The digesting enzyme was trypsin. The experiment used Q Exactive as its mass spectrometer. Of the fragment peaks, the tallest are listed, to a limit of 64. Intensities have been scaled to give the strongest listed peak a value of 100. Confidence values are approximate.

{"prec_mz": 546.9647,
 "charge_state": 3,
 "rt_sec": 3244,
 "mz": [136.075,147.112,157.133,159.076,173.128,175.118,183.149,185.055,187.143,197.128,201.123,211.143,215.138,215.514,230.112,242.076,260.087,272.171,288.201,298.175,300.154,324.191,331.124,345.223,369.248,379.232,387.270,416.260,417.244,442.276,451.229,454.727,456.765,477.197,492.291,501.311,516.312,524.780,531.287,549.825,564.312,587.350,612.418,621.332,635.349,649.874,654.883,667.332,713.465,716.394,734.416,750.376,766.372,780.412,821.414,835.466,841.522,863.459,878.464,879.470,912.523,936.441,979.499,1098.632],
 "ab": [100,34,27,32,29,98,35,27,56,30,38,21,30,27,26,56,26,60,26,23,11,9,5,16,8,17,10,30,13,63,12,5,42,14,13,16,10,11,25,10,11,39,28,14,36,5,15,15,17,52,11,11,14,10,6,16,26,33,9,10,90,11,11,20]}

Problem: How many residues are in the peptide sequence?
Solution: Length: 17 residues.

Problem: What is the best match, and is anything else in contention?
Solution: DSGAPISVPVGKDALGR
Posterior probability: 0.99

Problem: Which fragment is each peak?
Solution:
| m/z | ion |
|---|---|
| 175.118 | y1 |
| 185.055 | b2-H2O |
| 242.076 | b3-H2O |
| 260.087 | b3 |
| 298.175 | internal PIS |
| 300.154 | internal DAL |
| 331.124 | b4 |
| 345.223 | y3 |
| 416.260 | y4 |
| 456.765 | y9²⁺ |
| 531.287 | y5 |
| 654.883 | y13²⁺ |
| 912.523 | y9 |
| 1098.632 | y11 |

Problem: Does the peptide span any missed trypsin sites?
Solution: Missed cleavage count: 1; located after K12.

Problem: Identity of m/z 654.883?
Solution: Ion: y13²⁺. m/z: 654.883. Corresponds to the last 13 residues (PISVPVGKDALGR), charge 2+.